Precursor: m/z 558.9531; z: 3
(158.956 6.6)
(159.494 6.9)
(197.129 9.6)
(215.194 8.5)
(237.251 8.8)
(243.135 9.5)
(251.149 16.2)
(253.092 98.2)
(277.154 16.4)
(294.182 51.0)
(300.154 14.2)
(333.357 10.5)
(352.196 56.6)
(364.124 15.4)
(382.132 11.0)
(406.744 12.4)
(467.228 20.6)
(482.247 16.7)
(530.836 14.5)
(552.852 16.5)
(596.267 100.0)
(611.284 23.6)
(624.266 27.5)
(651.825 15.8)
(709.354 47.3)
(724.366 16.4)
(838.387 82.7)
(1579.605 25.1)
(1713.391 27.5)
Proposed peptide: TLHDELEIIEGMKF
Reliability: 99%
PTMs: none; Chemical formula: C75H119N17O24S; Calculated monoisotopic mass: 1673.8335 Da; Share of listed intensity explained: 77%; Bonds covered: 9 of 13; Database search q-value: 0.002; Neutral mass: 1673.837 Da; Termini: one end was not made by the enzyme; Order taken from the database: T1-H3, G11-M12, K13-F14
Fragment annotation: y2 at 294.182, y4 at 482.247, y5 at 611.284, y6 at 724.366, b3 at 352.196, b4 at 467.228, b5 at 596.267, b6 at 709.354, b7 at 838.387, y2-NH3 at 277.154, b2-H2O at 197.129, int. EL at 243.135, int. LH at 251.149, int. HD at 253.092, int. IEG at 300.154, int. HDE-H2O at 364.124, int. HDE at 382.132

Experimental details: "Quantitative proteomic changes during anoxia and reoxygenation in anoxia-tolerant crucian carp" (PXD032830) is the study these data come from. Experimental condition: organism: Carassius carassius. Proteins were proteolysed with trypsin. Recorded on Q Exactive.